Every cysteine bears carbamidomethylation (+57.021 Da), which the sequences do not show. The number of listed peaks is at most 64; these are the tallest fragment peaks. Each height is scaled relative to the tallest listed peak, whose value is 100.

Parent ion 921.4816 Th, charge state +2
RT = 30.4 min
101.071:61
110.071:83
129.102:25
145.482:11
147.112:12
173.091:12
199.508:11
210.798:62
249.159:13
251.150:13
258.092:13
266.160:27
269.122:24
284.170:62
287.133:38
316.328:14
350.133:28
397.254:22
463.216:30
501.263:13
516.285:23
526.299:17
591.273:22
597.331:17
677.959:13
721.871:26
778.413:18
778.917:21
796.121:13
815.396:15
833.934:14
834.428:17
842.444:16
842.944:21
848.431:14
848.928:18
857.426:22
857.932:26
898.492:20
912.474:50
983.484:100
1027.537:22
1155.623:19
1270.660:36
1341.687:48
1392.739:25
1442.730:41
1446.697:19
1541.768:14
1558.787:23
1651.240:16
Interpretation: ASQLTADKESLTAELHK [almost certain, 99%]
Chemical formula: C78H132N22O29 | Monoisotopic mass: 1840.9531 Da | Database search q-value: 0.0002 | Stretches of unproven order: A1-S2, S10-T12
Peak annotations: 101.071 [Q immonium]; 110.071 [H immonium]; 129.102 [y1-H2O]; 147.112 [y1]; 173.091 [internal TA]; 251.150 [internal LH]; 266.160 [y2-H2O]; 269.122 [b3-H2O]; 284.170 [y2]; 287.133 [b3]; 397.254 [y3]; 501.263 [b5]; 526.299 [y4]; 597.331 [y5]; 721.871 [y13++]; 778.413 [y14++]; 778.917 [y14++ isotope]; 833.934 [y15-NH3++]; 842.444 [y15++]; 842.944 [y15++ isotope]; 848.431 [b16++]; 848.928 [b16++ isotope]; 898.492 [y8]; 912.474 [prec-H2O++]; 1027.537 [y9]; 1155.623 [y10]; 1270.660 [y11]; 1341.687 [y12]; 1442.730 [y13]; 1541.768 [b15-NH3]; 1558.787 [b15]

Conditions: The sample is from Actinia fragacea. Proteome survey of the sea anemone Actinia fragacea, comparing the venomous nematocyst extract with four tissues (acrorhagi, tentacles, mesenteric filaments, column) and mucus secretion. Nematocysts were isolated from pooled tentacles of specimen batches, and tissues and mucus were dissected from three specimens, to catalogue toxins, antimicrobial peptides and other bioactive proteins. The sample: extract: SDT buffer protein extract, trypsin digest. enzyme=trypsin. Instrument for these spectra: Q Exactive HF.